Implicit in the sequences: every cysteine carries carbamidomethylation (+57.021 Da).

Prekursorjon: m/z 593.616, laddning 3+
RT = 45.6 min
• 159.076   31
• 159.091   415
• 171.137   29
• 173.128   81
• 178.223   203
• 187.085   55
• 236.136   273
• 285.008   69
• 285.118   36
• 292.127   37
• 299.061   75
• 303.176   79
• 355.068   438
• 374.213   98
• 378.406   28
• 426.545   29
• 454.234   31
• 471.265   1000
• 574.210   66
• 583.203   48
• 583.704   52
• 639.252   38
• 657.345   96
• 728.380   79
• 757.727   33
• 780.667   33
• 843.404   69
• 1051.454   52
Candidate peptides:
- AGYTELAETDAWPAAGR (90%)
Modified residues: none
Formula: C78H115N21O27
Share of listed intensity explained: 62%
Backbone bonds with an ion: 7 of 16
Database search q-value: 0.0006
Species: Mycolicibacterium smegmatis
Order not fixed by the main ion series: A1-Y3, T4-T9, A15-R17
Matched peaks:
• 159.076   31 ?
• 159.091   415 imm(W)
• 171.137   29 ?
• 173.128   81 ?
• 178.223   203 ?
• 187.085   55 ?
• 236.136   273 y5^2
• 285.008   69 ?
• 285.118   36 ?
• 292.127   37 b3
• 299.061   75 ?
• 303.176   79 y3
• 355.068   438 ?
• 374.213   98 y4
• 378.406   28 ?
• 426.545   29 ?
• 454.234   31 y5-17
• 471.265   1000 y5
• 574.210   66 ?
• 583.203   48 ?
• 583.704   52 ?
• 639.252   38 ?
• 657.345   96 y6
• 728.380   79 y7
• 757.727   33 ?
• 780.667   33 ?
• 843.404   69 y8
• 1051.454   52 b10

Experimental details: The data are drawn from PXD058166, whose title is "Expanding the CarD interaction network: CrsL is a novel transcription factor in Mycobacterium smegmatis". Taxonomy: Mycolicibacterium smegmatis. Conditions of this sample: material: cells; genotype: ApeB-FLAG; treatment: anhydrotetracycline induction; dose: 10 ng/mL anhydrotetracycline; time: exponential phase (6 h); medium: Middlebrook 7H9 with 0.2% glycerol and 0.05% Tween 80; extract: anti-FLAG immunoprecipitation eluate. Proteolytic enzyme: trypsin. MS/MS on Orbitrap Fusion Lumos, fragmentation by HCD.